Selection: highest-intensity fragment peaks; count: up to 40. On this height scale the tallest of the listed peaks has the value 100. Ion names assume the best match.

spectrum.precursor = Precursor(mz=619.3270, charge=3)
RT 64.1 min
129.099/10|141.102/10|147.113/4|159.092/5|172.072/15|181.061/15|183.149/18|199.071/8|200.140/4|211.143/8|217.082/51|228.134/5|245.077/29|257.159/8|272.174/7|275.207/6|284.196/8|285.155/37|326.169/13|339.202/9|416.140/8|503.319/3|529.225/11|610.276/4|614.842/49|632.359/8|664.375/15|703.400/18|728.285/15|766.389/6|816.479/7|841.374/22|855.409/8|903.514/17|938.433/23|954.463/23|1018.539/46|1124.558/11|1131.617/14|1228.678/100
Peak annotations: 147.113 is y1 | 172.072 is internal GN | 183.149 is internal PI-28 | 200.140 is internal NL-28 | 211.143 is internal PI | 217.082 is a2 | 228.134 is internal NL | 245.077 is b2 | 275.207 is y2 | 285.155 is internal GNL | 326.169 is internal PID | 416.140 is b4 | 503.319 is y4 | 529.225 is b5 | 610.276 is b6-18 | 614.842 is y11^2 | 632.359 is y5 | 664.375 is y12^2 | 703.400 is y6 | 816.479 is y7 | 903.514 is y8 | 1018.539 is y9 | 1131.617 is y10 | 1228.678 is y11
Likeliest peptide: DEGNLVPIDSLAEEVKK
Est. probability: 0.99
Calculated monoisotopic mass: 1854.9575 Da
Intensity explained: 72%
Bonds covered: 13 of 16
Source protein: Histidine--tRNA ligase, mitochondrial (SMACR_05873, A0A8S8ZJA7)
Protein positions: 519-535

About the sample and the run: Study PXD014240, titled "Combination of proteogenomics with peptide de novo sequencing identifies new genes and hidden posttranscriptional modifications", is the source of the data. Material from Sordaria macrospora was analysed. Conditions of this sample: strain: R19027 (wild type); genotype: wild type; genome: PRJNA391581; material: mycelium; time: 7 days; medium: BMM liquid medium; method: trypsin digestion, pH 8. Digested with trypsin.